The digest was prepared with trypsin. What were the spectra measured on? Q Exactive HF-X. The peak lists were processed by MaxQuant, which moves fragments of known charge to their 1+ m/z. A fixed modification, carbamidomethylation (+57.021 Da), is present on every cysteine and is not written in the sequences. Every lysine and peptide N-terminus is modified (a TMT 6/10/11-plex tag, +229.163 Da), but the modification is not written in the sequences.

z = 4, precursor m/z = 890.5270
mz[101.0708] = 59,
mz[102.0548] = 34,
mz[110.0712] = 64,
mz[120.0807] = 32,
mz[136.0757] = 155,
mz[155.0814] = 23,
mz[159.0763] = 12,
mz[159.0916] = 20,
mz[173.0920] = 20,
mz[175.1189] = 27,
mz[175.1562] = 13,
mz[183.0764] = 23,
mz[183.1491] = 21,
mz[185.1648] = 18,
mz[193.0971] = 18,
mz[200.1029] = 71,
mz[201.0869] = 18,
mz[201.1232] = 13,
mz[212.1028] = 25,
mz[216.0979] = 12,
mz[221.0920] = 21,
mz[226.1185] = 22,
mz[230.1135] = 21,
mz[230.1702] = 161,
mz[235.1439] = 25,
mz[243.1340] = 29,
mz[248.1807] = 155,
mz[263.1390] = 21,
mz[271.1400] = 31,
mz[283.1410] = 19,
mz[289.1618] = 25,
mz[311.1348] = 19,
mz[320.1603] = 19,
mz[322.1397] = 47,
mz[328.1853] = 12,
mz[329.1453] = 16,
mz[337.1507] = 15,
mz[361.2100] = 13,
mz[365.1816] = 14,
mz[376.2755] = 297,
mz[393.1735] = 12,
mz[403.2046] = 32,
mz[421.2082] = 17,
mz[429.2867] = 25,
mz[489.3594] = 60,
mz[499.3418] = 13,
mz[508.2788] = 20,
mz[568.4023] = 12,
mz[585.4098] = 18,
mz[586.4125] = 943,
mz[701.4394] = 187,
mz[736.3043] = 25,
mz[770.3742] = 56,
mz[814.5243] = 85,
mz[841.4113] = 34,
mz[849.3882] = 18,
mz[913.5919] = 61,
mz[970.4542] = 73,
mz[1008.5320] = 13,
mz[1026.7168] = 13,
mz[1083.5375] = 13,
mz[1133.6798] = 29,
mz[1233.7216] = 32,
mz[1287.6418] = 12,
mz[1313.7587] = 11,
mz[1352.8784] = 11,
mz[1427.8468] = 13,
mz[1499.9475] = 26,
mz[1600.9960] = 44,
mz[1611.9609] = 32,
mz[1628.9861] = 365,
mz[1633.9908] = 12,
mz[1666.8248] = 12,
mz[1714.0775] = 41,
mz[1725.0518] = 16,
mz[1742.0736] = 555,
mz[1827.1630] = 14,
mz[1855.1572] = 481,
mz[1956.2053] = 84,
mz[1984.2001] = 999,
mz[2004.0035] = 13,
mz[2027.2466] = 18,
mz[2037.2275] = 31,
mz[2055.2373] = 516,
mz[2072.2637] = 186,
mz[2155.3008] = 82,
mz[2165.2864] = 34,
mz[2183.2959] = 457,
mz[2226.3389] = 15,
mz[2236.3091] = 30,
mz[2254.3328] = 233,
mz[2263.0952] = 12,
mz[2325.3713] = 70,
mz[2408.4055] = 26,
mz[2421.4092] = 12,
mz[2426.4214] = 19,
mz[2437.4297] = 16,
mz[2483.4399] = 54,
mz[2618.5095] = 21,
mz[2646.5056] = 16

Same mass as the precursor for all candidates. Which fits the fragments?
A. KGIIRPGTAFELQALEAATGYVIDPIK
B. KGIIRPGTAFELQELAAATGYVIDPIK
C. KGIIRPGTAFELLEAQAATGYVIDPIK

Candidate C: KGIIRPGTAFELLEAQAATGYVIDPIK. Matched b and y ions by option: 18 for A, 18 for B and 21 for C.

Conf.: 0.99
Peak annotations: 376.2755 y1; 489.3594 y2; 586.4125 y3; 701.4394 y4; 814.5243 y5; 913.5919 y6; 1133.6798 y8; 1026.7168 b5; 1352.8784 b9; 1499.9475 b10; 1628.9861 b11; 1742.0736 b12; 1855.1572 b13; 1984.2001 b14; 2055.2373 b15; 2183.2959 b16; 2254.3328 b17; 2325.3713 b18; 2426.4214 b19; 2483.4399 b20; 2646.5056 b21; 568.4023 y3-H2O; 1611.9609 b11-NH3; 1725.0518 b12-NH3; 2037.2275 b15-H2O; 2165.2864 b16-H2O; 2236.3091 b17-H2O; 2408.4055 b19-H2O; 1600.9960 a11; 1714.0775 a12; 1827.1630 a13; 1956.2053 a14; 2027.2466 a15; 2155.3008 a16; 2226.3389 a17; 2618.5095 a21; 155.0814 PG internal; 159.0763 GT internal; 173.0920 TA internal; 183.0764 EA-H2O internal; 193.0971 GY-CO internal; 200.1029 AQ internal; 201.0869 EA internal; 212.1028 GTA-H2O internal; 221.0920 GY internal; 230.1135 GTA internal; 235.1439 YV-CO internal; 243.1340 EL internal; 263.1390 YV internal; 271.1400 AQA internal; 311.1348 EAQ-H2O internal; 320.1603 TAF internal; 322.1397 TGY internal; 328.1853 VID internal; 329.1453 EAQ internal; 421.2082 TGYV internal; 101.0708 imm(Q); 102.0548 imm(E); 120.0807 imm(F); 136.0757 imm(Y); 230.1702 tag ion